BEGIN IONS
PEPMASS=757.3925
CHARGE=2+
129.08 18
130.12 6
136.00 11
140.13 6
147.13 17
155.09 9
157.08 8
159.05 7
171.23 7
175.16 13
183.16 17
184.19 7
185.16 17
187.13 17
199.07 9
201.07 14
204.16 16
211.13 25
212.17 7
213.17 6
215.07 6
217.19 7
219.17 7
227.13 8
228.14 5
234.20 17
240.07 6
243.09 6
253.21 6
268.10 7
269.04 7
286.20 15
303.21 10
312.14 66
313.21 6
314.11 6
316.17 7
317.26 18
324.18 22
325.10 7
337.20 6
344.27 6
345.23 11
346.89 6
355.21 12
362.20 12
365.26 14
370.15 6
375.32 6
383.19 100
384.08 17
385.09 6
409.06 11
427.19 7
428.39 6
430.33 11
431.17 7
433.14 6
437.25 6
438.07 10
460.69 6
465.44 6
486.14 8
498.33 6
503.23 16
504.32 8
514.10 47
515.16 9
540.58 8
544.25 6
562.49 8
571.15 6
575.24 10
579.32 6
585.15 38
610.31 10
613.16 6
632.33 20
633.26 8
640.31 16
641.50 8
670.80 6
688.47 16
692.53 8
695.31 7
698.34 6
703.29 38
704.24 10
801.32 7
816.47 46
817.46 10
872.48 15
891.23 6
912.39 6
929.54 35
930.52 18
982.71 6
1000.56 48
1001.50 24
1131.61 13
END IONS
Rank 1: [Ammonia-loss]-QAEAMALLAEAERK (firm)
Calculated monoisotopic mass: 1512.7606 Da
Error: +6.5 ppm
Share of listed intensity explained: 50%
Backbone bonds with an ion: 11 of 13
From protein: Alpha-soluble NSF attachment protein (Napa, P54921)
Residues: 7-20
Species: Rattus norvegicus
Observed mass: 1512.770 Da
Residues the ladder does not order: Q1-A2, A11-E12
Explained peaks:
147.13 y_1
303.21 y_2
503.23 y_4
632.33 y_5
703.29 y_6
816.47 y_7
929.54 y_8
1000.56 y_9
1131.61 y_10
183.16 b_2
312.14 b_3
383.19 b_4
514.10 b_5
585.15 b_6
698.34 b_7
129.08 y_1-H2O
286.20 y_2-NH3
155.09 a_2
355.21 a_4
384.08 b_4 isotope
515.16 b_5 isotope
633.26 y_5 isotope
704.24 y_6 isotope
817.46 y_7 isotope
930.52 y_8 isotope
1001.50 y_9 isotope

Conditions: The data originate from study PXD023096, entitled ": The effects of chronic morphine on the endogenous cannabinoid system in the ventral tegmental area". The sample analysed here came from Rattus norvegicus. The sample: strain: Sprague Dawley; material: ventral tegmental area tissue; extract: RIPA lysate, SDS-PAGE in-gel trypsin digest. Instrument for these spectra: Orbitrap Fusion Lumos. The fragment scans are low resolution (about ±0.5 m/z).